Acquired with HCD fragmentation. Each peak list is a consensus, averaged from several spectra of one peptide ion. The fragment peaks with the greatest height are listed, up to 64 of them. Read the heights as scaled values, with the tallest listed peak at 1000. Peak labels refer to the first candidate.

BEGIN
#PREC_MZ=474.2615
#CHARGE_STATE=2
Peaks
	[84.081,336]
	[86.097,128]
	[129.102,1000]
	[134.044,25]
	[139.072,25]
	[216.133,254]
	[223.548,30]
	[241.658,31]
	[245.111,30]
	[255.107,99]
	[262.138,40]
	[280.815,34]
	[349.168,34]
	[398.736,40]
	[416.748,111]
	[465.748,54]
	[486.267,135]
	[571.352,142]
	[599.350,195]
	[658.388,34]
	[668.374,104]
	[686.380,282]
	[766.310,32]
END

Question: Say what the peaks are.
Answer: 134.044 = y1, 262.138 = y2, 349.168 = y3, 416.748 = y7^2+, 486.267 = b4, 599.350 = b5, 686.380 = b6, 245.111 = y2-17, 658.388 = y6-18, 255.107 = b2-17, 668.374 = b6-18, 398.736 = b7-18^2+, 571.352 = a5, 465.748 = precursor-17^2+, 216.133 = internal SK, 84.081 = Imm-K-17, 86.097 = Imm-L/I

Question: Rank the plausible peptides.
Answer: DRLTISKD - 99%

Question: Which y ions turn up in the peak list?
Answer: y1, y2, y3 and y7.